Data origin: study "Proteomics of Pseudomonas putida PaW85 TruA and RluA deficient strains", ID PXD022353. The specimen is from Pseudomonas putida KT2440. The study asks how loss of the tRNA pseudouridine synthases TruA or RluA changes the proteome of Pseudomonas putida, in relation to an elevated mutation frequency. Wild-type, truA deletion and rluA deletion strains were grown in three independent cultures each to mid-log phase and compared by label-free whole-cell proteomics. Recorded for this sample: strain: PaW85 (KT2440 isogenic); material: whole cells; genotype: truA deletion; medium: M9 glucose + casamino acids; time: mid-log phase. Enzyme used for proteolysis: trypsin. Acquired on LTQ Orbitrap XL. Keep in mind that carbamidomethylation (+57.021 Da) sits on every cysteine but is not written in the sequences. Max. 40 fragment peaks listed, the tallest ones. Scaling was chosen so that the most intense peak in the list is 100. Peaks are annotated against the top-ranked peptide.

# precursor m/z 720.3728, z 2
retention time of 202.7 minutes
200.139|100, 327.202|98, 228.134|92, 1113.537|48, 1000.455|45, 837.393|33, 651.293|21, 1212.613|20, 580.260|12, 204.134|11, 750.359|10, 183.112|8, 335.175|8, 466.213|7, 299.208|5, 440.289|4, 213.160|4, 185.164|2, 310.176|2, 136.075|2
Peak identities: 204.134 = y2, 335.175 = y3, 466.213 = y4, 580.260 = y5, 651.293 = y6, 750.359 = y7, 837.393 = y8, 1000.455 = y9, 1113.537 = y10, 1212.613 = y11, 228.134 = b2, 327.202 = b3, 440.289 = b4, 310.176 = b3-NH3, 200.139 = a2, 299.208 = a3, 185.164 = internal-LV-CO, 213.160 = internal-LV, 136.075 = Y immonium
Match: NLVLYSVANMMGK
Match confidence: near certain
Mods: none
Calculated monoisotopic mass: 1438.7312 Da
Precursor error: -0.1 ppm
Bond coverage: 10 of 12
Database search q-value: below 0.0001
Source protein: DUF4174 domain-containing protein (PP_2396, Q88K95)
Organism: Pseudomonas putida